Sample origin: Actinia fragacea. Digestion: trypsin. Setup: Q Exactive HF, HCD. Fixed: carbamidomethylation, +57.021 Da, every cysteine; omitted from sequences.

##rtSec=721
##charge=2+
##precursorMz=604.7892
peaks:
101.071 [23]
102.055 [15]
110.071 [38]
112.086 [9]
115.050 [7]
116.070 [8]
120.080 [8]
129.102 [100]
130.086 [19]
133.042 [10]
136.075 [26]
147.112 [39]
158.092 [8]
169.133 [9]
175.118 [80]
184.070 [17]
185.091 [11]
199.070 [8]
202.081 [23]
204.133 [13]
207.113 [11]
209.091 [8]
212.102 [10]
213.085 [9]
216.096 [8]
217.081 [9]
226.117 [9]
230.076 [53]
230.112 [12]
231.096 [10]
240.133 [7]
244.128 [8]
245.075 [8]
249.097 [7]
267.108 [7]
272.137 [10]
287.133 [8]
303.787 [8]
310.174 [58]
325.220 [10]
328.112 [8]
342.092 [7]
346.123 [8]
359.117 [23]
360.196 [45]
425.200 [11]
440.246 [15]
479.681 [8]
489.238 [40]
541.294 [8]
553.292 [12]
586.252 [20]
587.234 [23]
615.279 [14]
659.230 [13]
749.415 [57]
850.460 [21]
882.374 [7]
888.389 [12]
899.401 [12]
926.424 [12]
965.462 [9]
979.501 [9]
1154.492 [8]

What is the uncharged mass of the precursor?
1207.564 Da, which is the difference m/z − 1.00728 multiplied by 2.

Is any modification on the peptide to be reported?
Nope.

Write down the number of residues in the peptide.
The peptide has 10 residues.

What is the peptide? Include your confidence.
NDETPVKDYK
Confidence: 99%

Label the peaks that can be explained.
102.055 E immonium, 129.102 y1-H2O, 130.086 y1-NH3, 136.075 Y immonium, 147.112 y1, 202.081 a2, 230.076 b2, 310.174 y2, 325.220 int(PVK), 328.112 int(DET-H2O), 342.092 b3-NH3, 346.123 int(DET), 359.117 b3, 425.200 y3, 440.246 int(PVKD), 553.292 y4, 749.415 y6, 850.460 y7, 882.374 b8-NH3, 899.401 b8, 979.501 y8

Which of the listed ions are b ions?
b2, b3 and b8.

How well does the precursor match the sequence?
Theory gives m/z 604.7933; the error is then -6.8 ppm.

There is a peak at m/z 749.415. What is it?
mz=749.415; ion=y6; description=the last 6 residues (PVKDYK), charge 1+

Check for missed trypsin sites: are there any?
Count: 1. Location: after K7.